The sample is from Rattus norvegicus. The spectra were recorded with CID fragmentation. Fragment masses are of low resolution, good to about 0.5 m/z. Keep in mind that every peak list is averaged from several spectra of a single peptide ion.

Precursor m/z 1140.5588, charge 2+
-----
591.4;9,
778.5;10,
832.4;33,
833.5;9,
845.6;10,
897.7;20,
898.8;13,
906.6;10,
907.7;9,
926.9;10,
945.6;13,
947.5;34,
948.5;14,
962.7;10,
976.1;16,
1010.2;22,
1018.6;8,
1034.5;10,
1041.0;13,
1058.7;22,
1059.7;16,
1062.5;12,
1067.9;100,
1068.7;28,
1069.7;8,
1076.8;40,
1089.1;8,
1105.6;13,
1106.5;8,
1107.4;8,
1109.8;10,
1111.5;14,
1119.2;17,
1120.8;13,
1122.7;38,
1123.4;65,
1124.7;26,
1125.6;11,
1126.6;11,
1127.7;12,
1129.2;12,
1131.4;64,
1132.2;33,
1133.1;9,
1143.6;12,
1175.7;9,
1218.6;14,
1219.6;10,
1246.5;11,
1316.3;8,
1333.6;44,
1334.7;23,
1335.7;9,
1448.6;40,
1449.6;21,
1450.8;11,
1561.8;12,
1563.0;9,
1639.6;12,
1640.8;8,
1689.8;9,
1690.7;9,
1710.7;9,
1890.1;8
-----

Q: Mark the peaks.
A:
m/z 1131.4: precursor-H2O^2+
m/z 1333.6: b12
m/z 1448.6: b13
m/z 1076.8: y19^2+
m/z 947.5: y8
m/z 832.4: y7
m/z 1334.7: b12 iso1
m/z 1449.6: b13 iso1
m/z 1218.6: b11
m/z 948.5: y8 iso1
m/z 945.6: b17^2+
m/z 1105.6: b10
m/z 1041.0: y18^2+
m/z 1639.6: y14
m/z 1561.8: b14
m/z 1062.5: y9
m/z 1246.5: y11
m/z 1034.5: b9
m/z 845.6: b15^2+
m/z 778.5: b7
m/z 1219.6: b11 iso1
m/z 1710.7: y15
m/z 1690.7: b15 iso1
m/z 1563.0: b14 iso1
m/z 833.5: y7 iso1
m/z 1689.8: b15
m/z 1106.5: b10 iso1

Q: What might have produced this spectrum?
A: KALQEAHQQALDDLQAEEDK, confident

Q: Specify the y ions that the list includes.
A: y7, y8, y9, y11, y14, y15, y18 and y19.